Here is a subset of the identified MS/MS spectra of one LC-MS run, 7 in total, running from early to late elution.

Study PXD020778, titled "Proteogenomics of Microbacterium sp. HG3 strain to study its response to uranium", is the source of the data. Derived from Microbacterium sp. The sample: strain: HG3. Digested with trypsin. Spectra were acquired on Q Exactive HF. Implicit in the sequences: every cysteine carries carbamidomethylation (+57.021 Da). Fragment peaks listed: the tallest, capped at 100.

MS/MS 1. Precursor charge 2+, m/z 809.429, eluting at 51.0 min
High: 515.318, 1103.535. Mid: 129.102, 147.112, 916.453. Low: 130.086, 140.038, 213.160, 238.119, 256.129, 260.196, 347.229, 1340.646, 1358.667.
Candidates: {"FLRDEEVVDPASLK": 0.90}
Ion assignments: 1103.535 b9, 515.318 y5, 129.102 y1-18, 147.112 y1, 130.086 y1-17, 260.196 y2, 347.229 y3, 238.119 internal-PAS-18, 256.129 internal-PAS, 1340.646 b12-18, 1358.667 b12

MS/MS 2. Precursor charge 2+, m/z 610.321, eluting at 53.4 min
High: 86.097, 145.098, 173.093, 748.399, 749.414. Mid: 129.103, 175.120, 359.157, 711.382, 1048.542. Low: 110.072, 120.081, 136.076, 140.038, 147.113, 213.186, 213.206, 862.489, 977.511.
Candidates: {"TAADIPELYAR": 0.90}
Ion assignments: 86.097 immonium L/I, 145.098 a2, 173.093 b2, 748.399 y6, 175.120 y1, 359.157 b4, 136.076 immonium Y

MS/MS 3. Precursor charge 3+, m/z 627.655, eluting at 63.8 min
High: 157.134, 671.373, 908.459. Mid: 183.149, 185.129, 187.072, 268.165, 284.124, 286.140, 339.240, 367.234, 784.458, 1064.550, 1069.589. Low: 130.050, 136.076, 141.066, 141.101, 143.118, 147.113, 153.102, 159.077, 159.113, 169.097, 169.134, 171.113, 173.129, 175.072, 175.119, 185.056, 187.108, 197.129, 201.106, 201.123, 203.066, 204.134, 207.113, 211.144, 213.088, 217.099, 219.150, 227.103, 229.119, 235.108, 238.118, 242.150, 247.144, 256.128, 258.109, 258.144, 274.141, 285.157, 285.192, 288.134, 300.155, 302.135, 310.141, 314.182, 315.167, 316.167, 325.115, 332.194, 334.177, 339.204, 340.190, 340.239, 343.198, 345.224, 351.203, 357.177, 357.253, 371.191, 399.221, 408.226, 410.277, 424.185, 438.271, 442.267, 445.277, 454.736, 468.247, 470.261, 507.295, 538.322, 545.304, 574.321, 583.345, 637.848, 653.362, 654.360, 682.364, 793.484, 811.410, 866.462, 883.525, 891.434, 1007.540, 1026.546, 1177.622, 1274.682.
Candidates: {"DSVFSAPLGVPEHAEVAR": 0.99}
Ion assignments: 908.459 y8, 284.124 b3-18, 268.165 internal-PLG, 1064.550 y10, 367.234 internal-PLGV, 203.066 b2, 302.135 b3, 175.072 a2, 256.128 internal-SAP, 682.364 y6, 185.056 b2-18, 175.119 y1, 300.155 internal-AEV, 545.304 y5, 1274.682 y12, 1177.622 y11, 637.848 y12^2+, 454.736 y8^2+, 811.410 y7, 316.167 internal-SVF-18, 345.224 y3, 891.434 y8-17, 339.204 internal-APLG, 274.141 a3, 334.177 internal-SVF, 238.118 internal-SAP-18
Likely interfering peptide: AIGEVLPELQGK (2+, m/z 627.36): 147.113 y1, 185.129 b2, 204.134 y2, 242.150 b3, 332.194 y3, 371.191 b4, 445.277 y4, 470.261 b5, 574.321 y5, 583.345 b6, 671.373 y6, 784.458 y7, 883.525 y8, 1069.589 y10

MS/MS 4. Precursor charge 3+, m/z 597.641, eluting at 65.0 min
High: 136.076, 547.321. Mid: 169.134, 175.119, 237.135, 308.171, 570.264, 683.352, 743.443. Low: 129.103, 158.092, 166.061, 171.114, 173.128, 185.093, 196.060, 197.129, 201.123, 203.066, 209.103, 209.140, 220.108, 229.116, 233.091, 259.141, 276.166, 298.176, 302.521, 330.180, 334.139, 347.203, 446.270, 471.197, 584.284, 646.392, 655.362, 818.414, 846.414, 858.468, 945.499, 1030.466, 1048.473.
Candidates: {"VHAFDLYSDPVTVATR": 0.99}
Ion assignments: 136.076 immonium Y, 547.321 y5, 743.443 y7, 169.134 internal-PV-28, 683.352 b6, 308.171 b3, 237.135 b2, 175.119 y1, 570.264 b5, 646.392 y6, 347.203 y3, 446.270 y4, 197.129 internal-PV, 1048.473 b9, 209.103 internal-HA, 846.414 b7, 201.123 internal-VT, 298.176 internal-PVT, 173.128 internal-VT-28, 945.499 y9, 334.139 internal-AFD, 818.414 a7, 858.468 y8, 276.166 y2, 471.197 internal-HAFD, 171.114 internal-VA, 209.140 a2, 330.180 y3-17, 203.066 internal-SD, 1030.466 b9-18, 158.092 y1-17, 259.141 y2-17, 229.116 internal-DL

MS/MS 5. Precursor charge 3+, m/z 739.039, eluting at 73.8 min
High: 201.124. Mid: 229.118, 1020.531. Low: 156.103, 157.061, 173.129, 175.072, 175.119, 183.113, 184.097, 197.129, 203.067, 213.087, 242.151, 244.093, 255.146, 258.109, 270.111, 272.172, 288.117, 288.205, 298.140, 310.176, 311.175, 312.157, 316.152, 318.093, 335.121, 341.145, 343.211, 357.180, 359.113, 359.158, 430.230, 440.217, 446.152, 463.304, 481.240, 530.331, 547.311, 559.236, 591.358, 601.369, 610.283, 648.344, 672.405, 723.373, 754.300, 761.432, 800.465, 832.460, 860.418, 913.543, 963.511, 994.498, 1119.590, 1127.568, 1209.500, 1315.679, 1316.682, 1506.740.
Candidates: {"DLSDDQLIALRDHIEGNYK": 0.90}
Ion assignments: 201.124 a2, 229.118 b2, 481.240 y4, 610.283 y5, 310.176 y2, 244.093 internal-DQ, 446.152 internal-SDDQ, 318.093 internal-SDD, 203.067 internal-SD, 1315.679 y11, 242.151 internal-QL, 298.140 b3-18, 723.373 y6, 860.418 y7, 316.152 b3, 175.072 internal-SD-28, 357.180 internal-DQL

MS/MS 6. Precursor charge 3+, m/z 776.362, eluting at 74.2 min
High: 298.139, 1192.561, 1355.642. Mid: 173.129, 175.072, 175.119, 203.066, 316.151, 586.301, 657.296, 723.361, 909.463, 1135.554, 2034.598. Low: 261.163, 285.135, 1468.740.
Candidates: {"DSLFGDSHIYGPESVHFYTR": 0.99}
Ion assignments: 1355.642 y11, 298.139 b3-18, 1192.561 y10, 586.301 y4, 203.066 b2, 175.072 a2, 316.151 b3, 1135.554 y9, 723.361 y5, 175.119 y1, 909.463 y7, 261.163 internal-LF, 1468.740 y12, 285.135 y4-17^2+

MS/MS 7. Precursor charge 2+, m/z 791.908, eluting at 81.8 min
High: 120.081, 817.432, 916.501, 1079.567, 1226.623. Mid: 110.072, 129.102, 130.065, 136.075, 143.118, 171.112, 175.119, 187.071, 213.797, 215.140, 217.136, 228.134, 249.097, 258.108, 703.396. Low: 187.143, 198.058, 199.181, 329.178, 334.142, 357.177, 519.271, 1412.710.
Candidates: {"VAGEFYVNAINVMR": 0.99}
Ion assignments: 1079.567 y9, 817.432 y7, 1226.623 y10, 916.501 y8, 120.081 immonium F, 171.112 b2, 136.075 immonium Y, 143.118 a2, 258.108 internal-AGE, 175.119 y1, 187.071 internal-GE, 703.396 y6, 228.134 b3, 334.142 internal-GEF, 357.177 b4, 519.271 y4, 1412.710 y12